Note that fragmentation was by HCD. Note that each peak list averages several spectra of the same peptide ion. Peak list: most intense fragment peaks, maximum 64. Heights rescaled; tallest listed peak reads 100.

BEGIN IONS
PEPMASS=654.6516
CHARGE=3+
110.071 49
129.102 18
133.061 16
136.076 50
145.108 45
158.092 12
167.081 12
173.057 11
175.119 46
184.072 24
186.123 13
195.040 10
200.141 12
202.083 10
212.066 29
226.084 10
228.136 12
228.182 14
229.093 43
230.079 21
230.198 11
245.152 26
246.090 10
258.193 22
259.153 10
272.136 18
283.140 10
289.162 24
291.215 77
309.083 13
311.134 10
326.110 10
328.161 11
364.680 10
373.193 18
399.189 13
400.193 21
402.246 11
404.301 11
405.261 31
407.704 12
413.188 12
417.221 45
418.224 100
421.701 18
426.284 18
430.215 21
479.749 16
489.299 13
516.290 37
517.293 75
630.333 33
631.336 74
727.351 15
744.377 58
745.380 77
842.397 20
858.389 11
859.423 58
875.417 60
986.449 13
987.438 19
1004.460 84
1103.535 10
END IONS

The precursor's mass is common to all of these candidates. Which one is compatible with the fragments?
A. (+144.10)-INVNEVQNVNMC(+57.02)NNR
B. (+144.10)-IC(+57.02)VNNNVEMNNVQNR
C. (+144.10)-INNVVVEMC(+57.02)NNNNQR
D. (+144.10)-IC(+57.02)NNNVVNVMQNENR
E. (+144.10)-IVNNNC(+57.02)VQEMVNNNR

Select B ((+144.10)-IC(+57.02)VNNNVEMNNVQNR).

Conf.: very high, 99%
Peak assignments:
y1	175.119
y2	289.162
y3	417.221
y4	516.290
y5	630.333
y6	744.377
y7	875.417
y8	1004.460
y9	1103.535
b1	258.193
b2	418.224
b3	517.293
b4	631.336
b5	745.380
b6	859.423
y1-17	158.092
y2-17	272.136
y3-17	400.193
y7-17	858.389
y8-18	986.449
y8-17	987.438
b6-17	842.397
a1	230.198
a3	489.299
internal VQ-28	200.141
internal VQ	228.136
internal NN	229.093
internal MN	246.090
internal VNN	328.161
tag ion	145.108